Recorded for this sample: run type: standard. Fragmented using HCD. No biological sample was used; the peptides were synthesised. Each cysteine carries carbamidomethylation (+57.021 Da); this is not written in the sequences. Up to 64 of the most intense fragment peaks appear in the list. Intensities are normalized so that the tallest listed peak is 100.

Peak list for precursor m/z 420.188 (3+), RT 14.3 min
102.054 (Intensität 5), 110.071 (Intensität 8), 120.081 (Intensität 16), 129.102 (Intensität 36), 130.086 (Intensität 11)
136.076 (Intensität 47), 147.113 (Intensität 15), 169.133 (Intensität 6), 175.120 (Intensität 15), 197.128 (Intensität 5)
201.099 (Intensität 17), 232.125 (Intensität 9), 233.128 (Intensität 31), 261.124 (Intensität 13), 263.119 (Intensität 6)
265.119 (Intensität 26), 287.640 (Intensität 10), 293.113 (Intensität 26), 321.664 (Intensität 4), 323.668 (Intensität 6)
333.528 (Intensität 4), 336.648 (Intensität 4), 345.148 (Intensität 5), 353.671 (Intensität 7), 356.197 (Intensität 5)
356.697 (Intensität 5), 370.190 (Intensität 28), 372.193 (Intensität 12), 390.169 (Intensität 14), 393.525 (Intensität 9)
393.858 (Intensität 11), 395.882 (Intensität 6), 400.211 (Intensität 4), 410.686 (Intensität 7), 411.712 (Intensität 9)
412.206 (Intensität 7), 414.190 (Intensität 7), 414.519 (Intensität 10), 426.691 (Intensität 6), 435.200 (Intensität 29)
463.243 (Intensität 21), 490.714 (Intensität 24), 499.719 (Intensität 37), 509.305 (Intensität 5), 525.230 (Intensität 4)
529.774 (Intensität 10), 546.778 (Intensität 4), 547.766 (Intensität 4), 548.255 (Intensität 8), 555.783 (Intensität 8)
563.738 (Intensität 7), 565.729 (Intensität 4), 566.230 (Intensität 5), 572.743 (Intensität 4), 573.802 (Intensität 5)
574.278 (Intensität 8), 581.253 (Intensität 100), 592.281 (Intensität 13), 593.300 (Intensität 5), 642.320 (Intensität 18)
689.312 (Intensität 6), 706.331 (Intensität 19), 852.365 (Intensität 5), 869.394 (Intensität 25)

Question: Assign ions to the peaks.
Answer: 102.05 (imm(E)) | 129.10 (y1-H2O) | 130.09 (y1-NH3) | 136.08 (imm(Y)) | 147.11 (y1) | 232.13 (y3++) | 233.13 (a2) | 261.12 (b2) | 265.12 (int. YE-CO) | 287.64 (y4-H2O++) | 293.11 (int. YE) | 353.67 (y5++) | 390.17 (b3) | 414.19 (precursor-H2O+++) | 414.52 (precursor-NH3+++) | 426.69 (y6-NH3++) | 435.20 (y6++) | 463.24 (y3) | 490.71 (y7-H2O++) | 499.72 (y7++) | 572.74 (y8-NH3++) | 574.28 (y4-H2O) | 581.25 (y8++) | 592.28 (y4) | 689.31 (y5-NH3) | 706.33 (y5) | 852.37 (y6-NH3) | 869.39 (y6)

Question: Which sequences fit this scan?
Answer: PYEYNECRK
Est. probability: 99%
Also possible: n/a

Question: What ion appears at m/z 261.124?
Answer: Ion b2 is the peak at m/z 261.124: the first 2 residues (PY), charge 1+.